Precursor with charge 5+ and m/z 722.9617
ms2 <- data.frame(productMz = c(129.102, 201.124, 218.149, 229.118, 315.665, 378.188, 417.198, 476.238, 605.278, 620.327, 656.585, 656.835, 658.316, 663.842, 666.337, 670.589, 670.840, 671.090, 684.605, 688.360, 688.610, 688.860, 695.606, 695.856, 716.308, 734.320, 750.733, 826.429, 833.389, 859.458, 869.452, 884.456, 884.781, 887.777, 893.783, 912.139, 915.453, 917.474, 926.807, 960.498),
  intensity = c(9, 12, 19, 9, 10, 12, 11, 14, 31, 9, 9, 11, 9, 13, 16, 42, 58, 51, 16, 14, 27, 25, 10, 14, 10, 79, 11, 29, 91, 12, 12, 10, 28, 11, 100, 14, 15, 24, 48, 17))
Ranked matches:
1. SDERAVPITHTGPVRRKPHDEENGVVEEEEAK: 0.90
PTMs: none
Mass error: -1.4 ppm
Matched intensity: 48%
Backbone bonds with an ion: 9 of 31
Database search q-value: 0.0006
Precursor neutral mass: 3609.772 Da
Peak labels: 218.149 y2, 476.238 y4, 605.278 y5, 734.320 y6, 833.389 y7, 417.198 y7²⁺, 658.316 b6, 378.188 b7²⁺, 750.733 b20³⁺, 893.783 b24³⁺, 926.807 b25³⁺, 129.102 y1-H2O, 201.124 y2-NH3, 716.308 y6-H2O, 229.118 internal VE

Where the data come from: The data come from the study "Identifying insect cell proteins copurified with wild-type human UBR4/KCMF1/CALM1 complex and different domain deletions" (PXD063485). The sample comes from Trichoplusia ni. Sample details: strain: High Five cells; material: purified recombinant human UBR4/KCMF1/CALM1 complex with copurified insect proteins; extract: HisTrap affinity and size-exclusion purification. The digesting enzyme was trypsin. Measured on Orbitrap Exploris 480 (HCD).